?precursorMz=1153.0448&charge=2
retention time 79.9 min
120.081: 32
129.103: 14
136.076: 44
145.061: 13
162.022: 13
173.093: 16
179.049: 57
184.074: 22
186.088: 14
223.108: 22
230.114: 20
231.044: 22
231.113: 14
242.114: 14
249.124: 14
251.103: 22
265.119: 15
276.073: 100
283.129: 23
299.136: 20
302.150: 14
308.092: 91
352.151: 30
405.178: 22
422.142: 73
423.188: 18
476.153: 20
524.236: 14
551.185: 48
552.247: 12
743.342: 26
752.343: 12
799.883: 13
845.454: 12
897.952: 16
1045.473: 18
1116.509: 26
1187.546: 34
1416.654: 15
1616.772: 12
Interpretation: GQYVHTGSSGAAATQSLFTASYT 0.90
Mods: none
Theoretical neutral mass: 2304.0659 Da
Intensity explained: 33%
Bond coverage: 9 of 22
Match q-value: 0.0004
Protein: Fructose-bisphosphate aldolase B (Aldob, Q91Y97)
Species: Mus musculus
Measured neutral mass: 2304.075 Da
Order taken from the database: G1-Q2, Y3-G7, S8-A11, T14-Q15, F18-S21, Y22-T23
Annotation:
imm F	120.08
imm Y	136.08
b2	186.09
y2-H2O	265.12
y2	283.13
y3-H2O	352.15
y4-H2O	423.19
y5-H2O	524.24
b7	743.34
b16^2	752.34
b17-H2O^2	799.88
b11	1045.47
b12	1116.51
b13	1187.55
b15	1416.65
b17	1616.77

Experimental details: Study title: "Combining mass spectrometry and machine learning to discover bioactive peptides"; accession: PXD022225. Species of origin: Mus musculus. Sample preparation did not include digestion with a protease. Fragmentation method: HCD.